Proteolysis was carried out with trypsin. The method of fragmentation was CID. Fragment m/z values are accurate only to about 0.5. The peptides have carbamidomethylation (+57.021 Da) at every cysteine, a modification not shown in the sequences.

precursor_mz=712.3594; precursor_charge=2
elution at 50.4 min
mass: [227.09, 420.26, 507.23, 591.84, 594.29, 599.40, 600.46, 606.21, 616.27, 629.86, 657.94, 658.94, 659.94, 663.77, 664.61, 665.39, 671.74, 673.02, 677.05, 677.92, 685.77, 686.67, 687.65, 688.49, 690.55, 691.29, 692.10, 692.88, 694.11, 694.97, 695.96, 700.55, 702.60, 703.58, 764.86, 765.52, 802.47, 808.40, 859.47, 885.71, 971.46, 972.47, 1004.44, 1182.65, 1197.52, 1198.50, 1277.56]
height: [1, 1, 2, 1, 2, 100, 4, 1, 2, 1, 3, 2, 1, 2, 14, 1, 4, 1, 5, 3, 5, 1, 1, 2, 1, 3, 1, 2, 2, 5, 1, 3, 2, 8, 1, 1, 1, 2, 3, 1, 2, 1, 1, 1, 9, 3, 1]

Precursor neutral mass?
1422.704 Da, the result of (m/z minus 1.00728) times 2.

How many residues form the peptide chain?
12 residues.

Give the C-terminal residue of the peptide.
That is lysine (K).

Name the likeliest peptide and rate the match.
LLPEYVDSSCIK
P(correct): 99%
Alternatives: nothing close

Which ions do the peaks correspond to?
420.26 = y3, 507.23 = y4, 594.29 = y5, 599.40 = y10²⁺, 691.29 = y6-H2O, 692.10 = y6-H2O 13C, 703.58 = precursor-H2O²⁺, 808.40 = y7, 1004.44 = b9, 1197.52 = y10, 1198.50 = y10 13C, 1277.56 = b11

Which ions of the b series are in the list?
b9 and b11.